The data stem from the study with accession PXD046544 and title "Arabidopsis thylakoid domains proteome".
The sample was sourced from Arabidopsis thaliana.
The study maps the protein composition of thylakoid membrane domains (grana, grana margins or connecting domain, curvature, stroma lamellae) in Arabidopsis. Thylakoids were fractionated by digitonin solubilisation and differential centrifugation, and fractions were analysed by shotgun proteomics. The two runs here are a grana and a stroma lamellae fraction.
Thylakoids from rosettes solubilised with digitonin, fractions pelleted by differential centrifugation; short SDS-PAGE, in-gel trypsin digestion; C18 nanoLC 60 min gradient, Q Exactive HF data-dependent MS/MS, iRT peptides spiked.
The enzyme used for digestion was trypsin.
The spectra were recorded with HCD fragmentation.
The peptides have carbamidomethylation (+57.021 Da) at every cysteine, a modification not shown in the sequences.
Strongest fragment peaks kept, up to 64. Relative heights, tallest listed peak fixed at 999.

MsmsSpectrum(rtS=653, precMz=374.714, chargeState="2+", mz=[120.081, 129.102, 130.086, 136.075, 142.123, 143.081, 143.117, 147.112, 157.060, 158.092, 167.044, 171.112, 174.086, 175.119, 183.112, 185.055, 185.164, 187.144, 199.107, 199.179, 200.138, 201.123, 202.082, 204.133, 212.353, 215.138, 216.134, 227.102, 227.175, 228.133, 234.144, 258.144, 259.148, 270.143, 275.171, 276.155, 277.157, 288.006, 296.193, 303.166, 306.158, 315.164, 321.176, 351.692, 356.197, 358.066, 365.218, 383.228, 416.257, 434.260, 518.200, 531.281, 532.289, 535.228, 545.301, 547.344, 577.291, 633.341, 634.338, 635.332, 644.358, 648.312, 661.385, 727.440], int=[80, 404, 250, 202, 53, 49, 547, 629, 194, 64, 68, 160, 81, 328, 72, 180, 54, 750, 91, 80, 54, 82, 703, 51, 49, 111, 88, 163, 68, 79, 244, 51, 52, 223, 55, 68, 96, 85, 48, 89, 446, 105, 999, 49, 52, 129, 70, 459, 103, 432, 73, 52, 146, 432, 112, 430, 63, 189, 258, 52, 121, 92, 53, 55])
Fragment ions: 321.176 = y3, 202.082 = b2, 147.112 = y1, 434.260 = y4, 547.344 = y5, 129.102 = y1-H2O, 130.086 = y1-NH3, 234.144 = y2, 185.055 = b2-NH3, 644.358 = y6-NH3, 315.164 = b3, 303.166 = y3-H2O, 216.134 = y2-H2O, 174.086 = a2, 661.385 = y6
Proposed sequence: SNLISSK
Confidence: 99%
Other candidates: n/a
Formula: C31H57N9O12 | Calculated mass: 747.4127 Da | Intensity explained: 41% | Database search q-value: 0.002 | Source protein: Acetyl-coenzyme A carboxylase carboxyl transferase subunit beta, chloroplastic (accD, P56765) | Residues: 210-216 | Species: Arabidopsis thaliana | Neutral mass: 747.413 Da | Order not shown by the fragments: none